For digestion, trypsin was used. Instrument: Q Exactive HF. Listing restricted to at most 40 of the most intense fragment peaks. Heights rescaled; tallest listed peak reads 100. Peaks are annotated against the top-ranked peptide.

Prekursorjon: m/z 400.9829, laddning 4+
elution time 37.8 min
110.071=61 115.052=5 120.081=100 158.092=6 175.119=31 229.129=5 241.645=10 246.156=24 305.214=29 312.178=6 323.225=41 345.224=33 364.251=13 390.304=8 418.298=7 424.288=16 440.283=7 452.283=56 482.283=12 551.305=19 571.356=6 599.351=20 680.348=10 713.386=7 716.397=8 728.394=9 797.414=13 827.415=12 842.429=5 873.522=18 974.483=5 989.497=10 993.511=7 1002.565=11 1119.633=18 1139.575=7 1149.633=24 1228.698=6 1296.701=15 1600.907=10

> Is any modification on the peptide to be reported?
Yes, it bears a TMTpro tag on the N-terminus and a TMTpro tag on K5.

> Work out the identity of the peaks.
175.12: y(1) +R, 312.18: y(2) +H, 873.52: y(4) +EK[+304.2071], 1002.57: y(5) +E, 1149.63: y(6) +F, 452.28: b(1) +[+304.2071]-F, 599.35: b(2) +F, 728.39: b(3) +E, 158.09: y(1)-NH3, 424.29: a(1), 571.36: a(2), 1600.91: precursor, 110.07: immonium H, 120.08: immonium F, 305.21: intact tag

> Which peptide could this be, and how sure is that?
* [+304.2071]-FFEEK[+304.2071]HR | 99%

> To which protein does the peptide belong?
Basal body-orientation factor 1 (Bbof1, A0A8I6G3Y3), residues 208 to 214; it is shared, with other genes numbering 1.

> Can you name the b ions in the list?
b1, b2 and b3.

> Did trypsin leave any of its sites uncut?
1; cleavage was missed after K5.